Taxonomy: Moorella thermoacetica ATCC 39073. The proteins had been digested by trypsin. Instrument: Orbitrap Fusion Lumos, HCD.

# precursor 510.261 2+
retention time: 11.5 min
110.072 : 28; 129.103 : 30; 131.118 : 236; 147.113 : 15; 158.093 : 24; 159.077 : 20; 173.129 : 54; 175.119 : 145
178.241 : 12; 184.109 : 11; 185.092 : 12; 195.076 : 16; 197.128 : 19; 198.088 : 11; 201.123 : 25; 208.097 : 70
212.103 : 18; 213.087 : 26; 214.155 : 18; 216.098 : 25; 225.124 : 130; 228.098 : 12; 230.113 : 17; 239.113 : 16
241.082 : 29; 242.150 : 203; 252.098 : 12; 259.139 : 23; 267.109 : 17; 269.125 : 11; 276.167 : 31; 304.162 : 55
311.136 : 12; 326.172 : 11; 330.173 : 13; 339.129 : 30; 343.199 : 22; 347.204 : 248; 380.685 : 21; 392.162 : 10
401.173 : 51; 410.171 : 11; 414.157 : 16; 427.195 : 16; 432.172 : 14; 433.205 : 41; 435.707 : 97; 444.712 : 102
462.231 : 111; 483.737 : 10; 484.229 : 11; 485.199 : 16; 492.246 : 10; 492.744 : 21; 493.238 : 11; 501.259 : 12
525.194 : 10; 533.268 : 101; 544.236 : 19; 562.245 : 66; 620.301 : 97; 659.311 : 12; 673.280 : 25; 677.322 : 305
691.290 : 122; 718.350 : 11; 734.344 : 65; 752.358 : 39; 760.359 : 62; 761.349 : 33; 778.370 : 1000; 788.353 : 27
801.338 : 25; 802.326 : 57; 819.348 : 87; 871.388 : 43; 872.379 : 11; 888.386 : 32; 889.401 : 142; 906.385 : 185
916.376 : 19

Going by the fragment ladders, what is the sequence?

Precursor neutral mass is 1018.507 Da (m/z 510.261, charge state 2+).

Take water plus a proton (19.018) as the start and read the y series from the C-terminus:
y1 175.119: +156.101 = R
y2 276.167: +101.048 = T
y3 347.204: +71.037 = A
y4 462.231: +115.027 = D
y5 533.268: +71.037 = A
y6 620.301: +87.033 = S
y7 677.322: +57.021 = G
y8 778.370: +101.048 = T
Mass difference, last y ion to MH+: 241.14 = a mass that would fit L/I + Q

Series: b; read from: N-terminus; start: a proton (1.007):
b2 242.150: +241.143 = a mass that would fit L/I + Q
b3 343.199: +101.049 = T

That gives (241.143 Da)TGSADATR; these steps do not settle the rest.

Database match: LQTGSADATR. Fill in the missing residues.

241.143 = LQ (calculated 241.143)
Calculated mass 1018.504 Da; observed 1018.507 Da.

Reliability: 0.99
Annotation: 158.093: y1-NH3, 159.077: TG internal, 175.119: y1, 198.088: GSA-H2O internal, 212.103: QT-H2O internal, 214.155: a2, 216.098: GSA internal, 225.124: b2-NH3, 230.113: QT internal, 242.150: b2, 259.139: y2-NH3, 276.167: y2, 326.172: b3-NH3, 343.199: b3, 347.204: y3, 380.685: y8-H2O 2+, 444.712: y9-H2O 2+, 462.231: y4, 501.259: precursor-H2O 2+, 533.268: y5, 620.301: y6, 659.311: y7-H2O, 677.322: y7, 760.359: y8-H2O, 761.349: y8-NH3, 778.370: y8, 889.401: y9-NH3
Likely interfering peptide: LSQEEEER, 2+, precursor 510.24. Ions: 201.123: b2, 304.162: y2, 433.205: y3, 562.245: y4, 691.290: y5, 819.348: y6, 906.385: y7